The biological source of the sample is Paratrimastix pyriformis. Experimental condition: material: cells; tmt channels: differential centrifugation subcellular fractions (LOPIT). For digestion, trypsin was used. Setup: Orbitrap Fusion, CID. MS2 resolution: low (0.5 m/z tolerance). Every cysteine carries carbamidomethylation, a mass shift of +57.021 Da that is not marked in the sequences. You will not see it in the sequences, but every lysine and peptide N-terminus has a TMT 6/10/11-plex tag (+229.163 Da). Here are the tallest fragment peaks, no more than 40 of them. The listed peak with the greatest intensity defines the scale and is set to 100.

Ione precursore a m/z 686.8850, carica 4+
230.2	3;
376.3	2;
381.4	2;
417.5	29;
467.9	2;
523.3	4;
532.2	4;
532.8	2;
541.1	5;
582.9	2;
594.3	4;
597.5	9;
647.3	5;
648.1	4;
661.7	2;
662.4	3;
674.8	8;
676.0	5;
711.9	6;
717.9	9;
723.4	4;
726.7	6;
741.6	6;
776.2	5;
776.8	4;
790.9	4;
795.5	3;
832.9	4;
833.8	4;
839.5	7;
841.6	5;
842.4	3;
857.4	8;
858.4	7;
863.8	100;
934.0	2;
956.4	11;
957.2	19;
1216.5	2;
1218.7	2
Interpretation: MKDTETEEEIKEAFK (high, 99%)
Molecular formula: C110[13C]16H206N22[15N]4O38S; Calculated monoisotopic mass: 2743.5125 Da; Intensity explained: 32%; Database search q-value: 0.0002; Taxon: Paratrimastix pyriformis; Observed mass: 2743.511 Da; Order not fixed by the main ion series: M1-D3
Annotated peaks: 376.3 = y1, 417.5 = b3++, 467.9 = b4++, 523.3 = y2, 541.1 = y5++, 582.9 = b6++, 594.3 = y3, 597.5 = y6++, 647.3 = b7++, 674.8 = b11+++, 723.4 = y4, 726.7 = y8++, 790.9 = y9++, 841.6 = y10++, 956.4 = y12++